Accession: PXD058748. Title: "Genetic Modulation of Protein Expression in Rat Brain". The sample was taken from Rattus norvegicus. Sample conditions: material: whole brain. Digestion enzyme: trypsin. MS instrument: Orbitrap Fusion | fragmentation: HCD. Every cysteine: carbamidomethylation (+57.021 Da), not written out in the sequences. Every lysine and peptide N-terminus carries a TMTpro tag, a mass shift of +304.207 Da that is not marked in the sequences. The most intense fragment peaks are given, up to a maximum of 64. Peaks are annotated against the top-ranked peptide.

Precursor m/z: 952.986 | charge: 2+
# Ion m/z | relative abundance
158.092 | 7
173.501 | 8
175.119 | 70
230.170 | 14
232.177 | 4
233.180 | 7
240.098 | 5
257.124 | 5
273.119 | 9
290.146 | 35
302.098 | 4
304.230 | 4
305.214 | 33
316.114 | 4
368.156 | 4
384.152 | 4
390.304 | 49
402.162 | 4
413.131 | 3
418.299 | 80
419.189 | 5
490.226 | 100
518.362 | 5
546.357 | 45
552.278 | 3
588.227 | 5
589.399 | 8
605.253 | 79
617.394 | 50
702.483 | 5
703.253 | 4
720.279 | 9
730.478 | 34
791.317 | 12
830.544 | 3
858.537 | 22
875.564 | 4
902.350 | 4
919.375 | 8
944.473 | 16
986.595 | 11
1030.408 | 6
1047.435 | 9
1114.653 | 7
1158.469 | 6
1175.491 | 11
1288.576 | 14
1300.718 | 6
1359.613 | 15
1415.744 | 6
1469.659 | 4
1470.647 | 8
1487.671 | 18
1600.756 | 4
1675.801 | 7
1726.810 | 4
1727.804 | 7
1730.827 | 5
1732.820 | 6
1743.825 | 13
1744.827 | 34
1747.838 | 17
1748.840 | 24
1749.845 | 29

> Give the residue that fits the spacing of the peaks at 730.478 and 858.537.
Difference 128.059, in line with glutamine (Q) (residue mass 128.059).

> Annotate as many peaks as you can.
y_1: 175.119
y_2: 290.146
y_3: 419.189
y_4: 490.226
y_5: 605.253
y_6: 720.279
y_7: 791.317
y_8: 919.375
y_9: 1047.435
y_10: 1175.491
y_11: 1288.576
y_12: 1359.613
y_13: 1487.671
b_1: 418.299
b_2: 546.357
b_3: 617.394
b_4: 730.478
b_5: 858.537
b_6: 986.595
b_7: 1114.653
b_9: 1300.718
b_10: 1415.744
y_1-NH3: 158.092
y_2-NH3: 273.119
y_3-NH3: 402.162
y_5-NH3: 588.227
y_6-NH3: 703.253
y_8-NH3: 902.350
y_9-NH3: 1030.408
y_10-NH3: 1158.469
y_13-H2O: 1469.659
y_13-NH3: 1470.647
a_1: 390.304
a_2: 518.362
a_3: 589.399
a_4: 702.483
a_5: 830.544
p-NH3^2: 944.473
internal QQ: 257.124
internal ADD: 302.098
internal DAE: 316.114
whole tag: 305.214

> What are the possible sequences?
  IQALQQQADDAEDR - near certain

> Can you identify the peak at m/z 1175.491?
Assignment for m/z 1175.491: y_10, i.e. the last 10 residues (QQQADDAEDR), charge 1+.

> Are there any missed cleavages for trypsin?
None were missed.

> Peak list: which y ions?
y1, y2, y3, y4, y5, y6, y7, y8, y9, y10, y11, y12 and y13.

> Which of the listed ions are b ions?
b1, b2, b3, b4, b5, b6, b7, b9 and b10.